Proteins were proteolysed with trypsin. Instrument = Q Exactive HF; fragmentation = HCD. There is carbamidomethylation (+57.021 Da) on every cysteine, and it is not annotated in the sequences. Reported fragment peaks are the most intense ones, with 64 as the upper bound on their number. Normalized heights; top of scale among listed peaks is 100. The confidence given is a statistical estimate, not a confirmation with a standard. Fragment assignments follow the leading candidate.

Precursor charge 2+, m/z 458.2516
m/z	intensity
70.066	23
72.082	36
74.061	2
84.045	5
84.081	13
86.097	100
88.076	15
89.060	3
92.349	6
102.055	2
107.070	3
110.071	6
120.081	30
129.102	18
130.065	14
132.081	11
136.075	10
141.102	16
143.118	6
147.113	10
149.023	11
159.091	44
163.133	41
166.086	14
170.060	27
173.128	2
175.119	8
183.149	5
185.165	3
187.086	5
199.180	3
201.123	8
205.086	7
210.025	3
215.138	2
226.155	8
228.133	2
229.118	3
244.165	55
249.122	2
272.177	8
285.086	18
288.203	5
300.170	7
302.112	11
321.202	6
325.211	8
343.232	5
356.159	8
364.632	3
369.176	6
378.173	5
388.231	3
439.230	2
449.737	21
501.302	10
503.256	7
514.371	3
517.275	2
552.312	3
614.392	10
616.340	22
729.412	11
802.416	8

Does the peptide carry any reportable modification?
Modifications to report: none.

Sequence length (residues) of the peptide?
It contains 8 residues.

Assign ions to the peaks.
147.113 (y1) | 244.165 (y2) | 343.232 (y3) | 501.302 (y5) | 729.412 (y7) | 302.112 (b2) | 129.102 (y1-H2O) | 226.155 (y2-H2O) | 449.737 (p-NH3^2) | 173.128 (internal-IS-CO) | 201.123 (internal-IS) | 229.118 (internal-DI) | 70.066 (imm(P)) | 72.082 (imm(V)) | 84.081 (imm(K-NH3)) | 86.097 (imm(L/I)) | 159.091 (imm(W))

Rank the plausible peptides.
WDISAVPK
Match probability: 99%

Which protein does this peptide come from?
Histone-binding protein RBBP4 (RBBP4, Q09028), residues 205 to 212.

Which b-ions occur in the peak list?
b2.

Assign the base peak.
mz=86.097; ion=imm(L/I); description=the immonium ion of leucine or isoleucine